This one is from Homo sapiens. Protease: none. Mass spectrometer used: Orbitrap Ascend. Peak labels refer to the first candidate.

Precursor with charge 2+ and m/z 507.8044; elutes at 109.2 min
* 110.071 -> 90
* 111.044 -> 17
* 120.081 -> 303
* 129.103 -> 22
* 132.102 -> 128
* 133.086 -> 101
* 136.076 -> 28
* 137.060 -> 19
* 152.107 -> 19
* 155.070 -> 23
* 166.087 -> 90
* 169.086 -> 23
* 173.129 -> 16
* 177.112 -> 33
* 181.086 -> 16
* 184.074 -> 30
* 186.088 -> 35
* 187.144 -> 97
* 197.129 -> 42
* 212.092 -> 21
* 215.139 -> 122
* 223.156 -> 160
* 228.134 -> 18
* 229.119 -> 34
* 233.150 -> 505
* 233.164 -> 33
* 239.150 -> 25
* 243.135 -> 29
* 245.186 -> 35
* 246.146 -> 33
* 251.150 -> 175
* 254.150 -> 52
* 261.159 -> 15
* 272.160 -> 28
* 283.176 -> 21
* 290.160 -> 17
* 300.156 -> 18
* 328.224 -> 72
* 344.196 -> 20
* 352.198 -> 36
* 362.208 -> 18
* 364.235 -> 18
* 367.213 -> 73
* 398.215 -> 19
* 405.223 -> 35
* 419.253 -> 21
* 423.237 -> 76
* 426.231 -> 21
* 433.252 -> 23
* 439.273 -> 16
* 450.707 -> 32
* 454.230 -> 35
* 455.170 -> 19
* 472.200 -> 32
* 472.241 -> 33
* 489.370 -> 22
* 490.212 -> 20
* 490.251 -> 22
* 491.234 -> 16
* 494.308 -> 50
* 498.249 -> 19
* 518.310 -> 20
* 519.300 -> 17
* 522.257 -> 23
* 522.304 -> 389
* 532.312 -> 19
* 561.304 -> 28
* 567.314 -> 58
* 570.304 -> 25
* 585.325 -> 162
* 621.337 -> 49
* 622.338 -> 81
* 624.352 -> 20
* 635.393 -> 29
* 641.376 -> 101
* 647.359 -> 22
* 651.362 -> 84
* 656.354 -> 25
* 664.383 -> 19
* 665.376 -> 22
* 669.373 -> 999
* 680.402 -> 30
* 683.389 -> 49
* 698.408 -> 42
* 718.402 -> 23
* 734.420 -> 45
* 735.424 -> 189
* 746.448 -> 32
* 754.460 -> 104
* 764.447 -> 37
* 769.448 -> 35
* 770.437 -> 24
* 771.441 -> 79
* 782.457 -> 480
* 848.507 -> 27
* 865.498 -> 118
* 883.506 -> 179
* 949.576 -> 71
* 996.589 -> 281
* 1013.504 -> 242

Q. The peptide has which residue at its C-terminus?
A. L/I, leucine or isoleucine.

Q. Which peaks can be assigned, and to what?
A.
imm(H) 110.071
imm(F) 120.081
y1 132.102
y2-H2O 215.139
a2 223.156
y2 233.150
int(FL-CO) 233.164
b2 251.150
int(TAV-H2O) 254.150
int(FL) 261.159
int(TAV) 272.160
y3-H2O 328.224
int(FLT-H2O) 344.196
b3 352.198
int(FLT) 362.208
b4-H2O 405.223
b4 423.237
b8-H2O++ 433.252
a5 494.308
b5 522.304
a6 641.376
b6-H2O 651.362
b6 669.373
y7-H2O 746.448
a7 754.460
b7 782.457
b8-H2O 865.498
b8 883.506

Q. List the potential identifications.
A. HITAVFLTL
Match confidence: firm

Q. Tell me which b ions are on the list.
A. b2, b3, b4, b5, b6, b7 and b8.

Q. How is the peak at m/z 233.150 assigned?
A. At m/z 233.150 the ion is y2, which denotes the last 2 residues (TL), charge 1+.

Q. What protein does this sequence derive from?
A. Glutamate receptor ionotropic, NMDA 3A (GRIN3A, Q8TCU5), residues 686 to 694.

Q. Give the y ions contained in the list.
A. y1 and y2.